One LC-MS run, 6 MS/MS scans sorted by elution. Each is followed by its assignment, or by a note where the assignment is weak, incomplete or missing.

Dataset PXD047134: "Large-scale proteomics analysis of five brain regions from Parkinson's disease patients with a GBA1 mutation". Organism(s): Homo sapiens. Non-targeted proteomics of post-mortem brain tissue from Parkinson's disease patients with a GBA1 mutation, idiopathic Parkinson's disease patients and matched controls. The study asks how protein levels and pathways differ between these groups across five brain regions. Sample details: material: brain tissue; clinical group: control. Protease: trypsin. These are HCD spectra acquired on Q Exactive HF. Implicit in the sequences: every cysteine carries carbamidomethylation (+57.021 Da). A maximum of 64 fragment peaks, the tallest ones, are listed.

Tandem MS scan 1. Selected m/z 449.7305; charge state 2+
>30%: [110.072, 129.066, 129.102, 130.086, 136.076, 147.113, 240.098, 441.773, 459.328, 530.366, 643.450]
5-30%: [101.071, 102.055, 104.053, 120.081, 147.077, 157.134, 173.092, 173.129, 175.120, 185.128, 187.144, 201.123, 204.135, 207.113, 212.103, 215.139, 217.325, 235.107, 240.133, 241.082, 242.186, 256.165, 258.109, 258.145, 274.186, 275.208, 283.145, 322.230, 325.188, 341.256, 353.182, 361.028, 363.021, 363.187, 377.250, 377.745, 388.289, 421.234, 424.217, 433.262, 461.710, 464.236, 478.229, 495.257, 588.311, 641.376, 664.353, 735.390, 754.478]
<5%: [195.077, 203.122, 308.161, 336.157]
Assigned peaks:
102.055	immonium E
129.102	y1-H2O
130.086	y1-NH3
136.076	immonium Y
147.113	y1
207.113	a2
235.107	b2
258.145	y2-H2O
363.187	y3
464.236	y4
664.353	y6
735.390	y7
Peptide: YASLTSEK
Assignment confidence: 98%
Precursor error: +2.3 ppm
Intensity explained: 33%
Bond coverage: 5 of 7
Peptide ends: one end was not made by the enzyme

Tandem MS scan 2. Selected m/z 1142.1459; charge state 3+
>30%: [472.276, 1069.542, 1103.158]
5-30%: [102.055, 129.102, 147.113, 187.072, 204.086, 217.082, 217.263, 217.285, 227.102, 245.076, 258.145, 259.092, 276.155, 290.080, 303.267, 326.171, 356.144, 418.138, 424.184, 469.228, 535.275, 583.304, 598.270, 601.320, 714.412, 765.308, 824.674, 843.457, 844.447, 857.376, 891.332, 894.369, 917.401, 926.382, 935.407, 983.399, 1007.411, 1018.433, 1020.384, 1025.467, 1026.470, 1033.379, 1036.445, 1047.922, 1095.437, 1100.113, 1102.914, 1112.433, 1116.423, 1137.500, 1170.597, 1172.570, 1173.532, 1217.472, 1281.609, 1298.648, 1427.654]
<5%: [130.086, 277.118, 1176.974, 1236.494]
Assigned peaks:
102.055	immonium E
129.102	y1-H2O
130.086	y1-NH3
147.113	y1
187.072	int EG
217.082	int DE-CO
227.102	int PE
245.076	int DE
258.145	y2-H2O
259.092	int EE
276.155	y2
290.080	int EC
326.171	int EPV
356.144	int PEE
418.138	int CEQ
424.184	b5-H3PO4
469.228	int PEEL
472.276	y4
535.275	y9 2+
583.304	y5-H2O
598.270	int PEELE
601.320	y5
765.308	b8-H3PO4
935.407	b10-H3PO4
1033.379	b10
1069.542	y9
1116.423	b11-H2O
1137.500	b12-H3PO4
1170.597	y10
1217.472	b12-H2O
1281.609	y11-NH3
1298.648	y11
Peptide: GPAES(+79.97)PDEGITTTEGEGECEQTPEELEPVEK
Assignment confidence: 90%
Precursor error: +2.5 ppm
Intensity explained: 62%
Bond coverage: 8 of 30

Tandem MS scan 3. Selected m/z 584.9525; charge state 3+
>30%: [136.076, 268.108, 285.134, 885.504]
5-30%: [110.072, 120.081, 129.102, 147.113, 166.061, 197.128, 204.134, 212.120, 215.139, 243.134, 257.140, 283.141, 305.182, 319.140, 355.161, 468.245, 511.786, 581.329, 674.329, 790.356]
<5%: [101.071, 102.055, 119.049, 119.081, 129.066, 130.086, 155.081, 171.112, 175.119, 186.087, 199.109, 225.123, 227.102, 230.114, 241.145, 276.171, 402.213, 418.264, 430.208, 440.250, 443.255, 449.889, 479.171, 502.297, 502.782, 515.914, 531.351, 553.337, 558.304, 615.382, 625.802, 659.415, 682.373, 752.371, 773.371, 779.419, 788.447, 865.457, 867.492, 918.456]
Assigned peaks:
101.071	immonium Q
102.055	a1
110.072	immonium H
120.081	immonium F
136.076	immonium Y
215.139	a2
225.123	b2-H2O
243.134	b2
283.141	int PGQ
319.140	y2
430.208	int PGQF
449.889	y11 3+
479.171	y3
558.304	int PGQFK
625.802	y10 2+
674.329	y11 2+
790.356	y6
918.456	y7
Peptide: ELYPGQFKPTICHY
Assignment confidence: 90%
Precursor error: +0.9 ppm
Intensity explained: 29%
Bond coverage: 7 of 13
Peptide ends: one end was not made by the enzyme

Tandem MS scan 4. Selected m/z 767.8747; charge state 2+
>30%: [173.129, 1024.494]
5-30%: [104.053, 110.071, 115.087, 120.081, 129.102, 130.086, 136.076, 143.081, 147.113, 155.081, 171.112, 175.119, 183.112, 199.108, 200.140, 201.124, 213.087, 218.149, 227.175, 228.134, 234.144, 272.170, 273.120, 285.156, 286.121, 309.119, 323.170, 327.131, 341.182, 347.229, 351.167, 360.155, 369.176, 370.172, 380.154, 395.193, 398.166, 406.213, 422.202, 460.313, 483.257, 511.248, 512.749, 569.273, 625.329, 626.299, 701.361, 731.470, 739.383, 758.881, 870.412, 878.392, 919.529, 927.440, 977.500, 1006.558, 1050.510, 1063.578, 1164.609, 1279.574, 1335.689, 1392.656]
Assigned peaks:
104.053	immonium M
115.087	a2
129.102	y1-H2O
130.086	y1-NH3
136.076	immonium Y
143.081	b2
147.113	y1
200.140	y2-H2O
201.124	y2-NH3
218.149	y2
286.121	int PGM
369.176	int LD(-18.01)GT
406.213	y4
483.257	a6
511.248	b6
512.749	y10 2+
569.273	y5
626.299	y6
739.383	y7
870.412	y8
927.440	y9
1024.494	y10
1279.574	y13
1392.656	y14
Peptide: AALD(-18.01)GTPGMIGYGMAK
Assignment confidence: 50%
Lower-ranked matches: AALDGT(-18.01)PGMIGYGMAK (confidence 35%)

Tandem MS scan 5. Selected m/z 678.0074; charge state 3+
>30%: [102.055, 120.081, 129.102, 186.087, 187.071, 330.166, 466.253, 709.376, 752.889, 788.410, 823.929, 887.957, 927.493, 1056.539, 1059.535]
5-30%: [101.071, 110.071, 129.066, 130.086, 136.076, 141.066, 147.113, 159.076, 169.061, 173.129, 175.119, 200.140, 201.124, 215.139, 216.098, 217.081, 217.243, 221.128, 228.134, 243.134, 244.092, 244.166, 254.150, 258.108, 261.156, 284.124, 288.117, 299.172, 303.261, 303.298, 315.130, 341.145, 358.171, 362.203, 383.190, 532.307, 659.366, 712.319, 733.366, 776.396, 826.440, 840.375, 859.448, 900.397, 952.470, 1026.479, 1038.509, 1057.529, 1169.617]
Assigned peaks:
101.071	a2
102.055	immonium E
120.081	immonium F
129.066	b2
175.119	y1
244.092	int GEG
258.108	b3
315.130	b4
330.166	int ELS
709.376	y12 2+
712.319	b9
752.889	y13 2+
788.410	y14 2+
823.929	y15 2+
859.448	y16 2+
887.957	y17 2+
952.470	y18 2+
Peptide: AGEGAAASPELSALEEAFRR
Assignment confidence: 90%
Precursor error: -0.9 ppm
Intensity explained: 37%
Bond coverage: 9 of 19
Peptide ends: one end was not made by the enzyme

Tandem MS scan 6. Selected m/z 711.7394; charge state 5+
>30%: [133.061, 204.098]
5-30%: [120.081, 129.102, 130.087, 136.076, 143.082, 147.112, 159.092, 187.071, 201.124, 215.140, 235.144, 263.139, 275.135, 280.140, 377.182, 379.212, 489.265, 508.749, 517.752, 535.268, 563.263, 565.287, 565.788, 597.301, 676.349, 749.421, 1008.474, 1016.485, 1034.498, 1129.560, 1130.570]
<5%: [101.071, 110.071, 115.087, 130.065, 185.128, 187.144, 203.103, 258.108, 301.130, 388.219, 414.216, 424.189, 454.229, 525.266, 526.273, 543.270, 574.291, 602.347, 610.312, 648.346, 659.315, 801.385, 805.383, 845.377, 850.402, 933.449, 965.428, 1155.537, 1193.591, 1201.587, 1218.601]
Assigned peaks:
120.081	immonium F
201.124	b2
377.182	y3
508.749	y9-H2O 2+
517.752	y9 2+
933.449	y8
1016.485	y9-H2O
1034.498	y9
Peptide: LSDISPIGRDPSESSFSSATLTPSSTCPSLVDSR with an M+1 precursor
Assignment confidence: 50%